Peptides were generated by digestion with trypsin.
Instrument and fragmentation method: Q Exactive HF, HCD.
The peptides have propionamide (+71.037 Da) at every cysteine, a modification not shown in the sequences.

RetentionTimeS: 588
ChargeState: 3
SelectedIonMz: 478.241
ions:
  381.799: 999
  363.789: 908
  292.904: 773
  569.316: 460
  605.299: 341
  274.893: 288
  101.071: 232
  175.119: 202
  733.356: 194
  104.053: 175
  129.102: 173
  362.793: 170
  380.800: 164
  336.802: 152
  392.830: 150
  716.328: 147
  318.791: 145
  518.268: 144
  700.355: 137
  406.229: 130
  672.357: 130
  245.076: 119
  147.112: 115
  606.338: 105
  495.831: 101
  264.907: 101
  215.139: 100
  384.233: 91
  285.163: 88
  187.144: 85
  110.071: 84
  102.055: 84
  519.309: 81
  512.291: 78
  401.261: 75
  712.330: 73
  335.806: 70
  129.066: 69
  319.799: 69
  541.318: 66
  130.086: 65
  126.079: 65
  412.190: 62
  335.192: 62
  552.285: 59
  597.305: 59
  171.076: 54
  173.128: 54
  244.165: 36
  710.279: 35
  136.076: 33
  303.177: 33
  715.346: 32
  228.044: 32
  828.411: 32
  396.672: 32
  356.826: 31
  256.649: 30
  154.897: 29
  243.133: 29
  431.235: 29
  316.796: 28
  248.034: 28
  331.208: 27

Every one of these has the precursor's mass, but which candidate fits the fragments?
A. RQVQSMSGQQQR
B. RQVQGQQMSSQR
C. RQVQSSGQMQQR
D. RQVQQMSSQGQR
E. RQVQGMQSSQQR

E

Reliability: 0.99
Fragment annotation: imm. Q = 101.07, imm. M = 104.05, y1 = 175.12, b4^2+ = 256.65, b2 = 285.16, y2 = 303.18, b3 = 384.23, y3 = 431.24, b4 = 512.29, y4 = 518.27, a5 = 541.32, b5-NH3 = 552.29, b5 = 569.32, y5 = 605.30, a6 = 672.36, b6 = 700.36, y6-H2O = 715.35, y6-NH3 = 716.33, y6 = 733.36, b7 = 828.41